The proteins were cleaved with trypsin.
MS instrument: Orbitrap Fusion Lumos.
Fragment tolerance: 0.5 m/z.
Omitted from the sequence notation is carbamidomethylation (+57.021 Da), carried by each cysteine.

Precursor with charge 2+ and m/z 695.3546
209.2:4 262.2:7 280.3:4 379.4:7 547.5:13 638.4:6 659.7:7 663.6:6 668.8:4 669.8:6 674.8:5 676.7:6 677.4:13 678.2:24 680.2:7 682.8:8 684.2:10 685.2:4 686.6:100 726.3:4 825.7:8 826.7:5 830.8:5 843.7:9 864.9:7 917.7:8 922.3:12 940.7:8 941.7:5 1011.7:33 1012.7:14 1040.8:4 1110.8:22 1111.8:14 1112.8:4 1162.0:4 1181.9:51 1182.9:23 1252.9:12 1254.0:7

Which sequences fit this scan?
HAAVADYDLSSIK (prob. 99%)

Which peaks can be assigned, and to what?
ion	m/z
b2	209.2
b3	280.3
b4	379.4
y5 or b6-H2O	547.5
precursor-H2O++	686.6
y7	825.7
y7 iso1	826.7
b8	843.7
y8	940.7
y8 iso1	941.7
y9	1011.7
y9 iso1	1012.7
y10	1110.8
y10 iso1	1111.8
y11	1181.9
y11 iso1	1182.9
y12	1252.9
y12 iso1	1254.0

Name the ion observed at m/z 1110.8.
mz=1110.8; ion=y10; description=the last 10 residues (VADYDLSSIK), charge 1+

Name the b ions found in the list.
b2, b3, b4 and b8.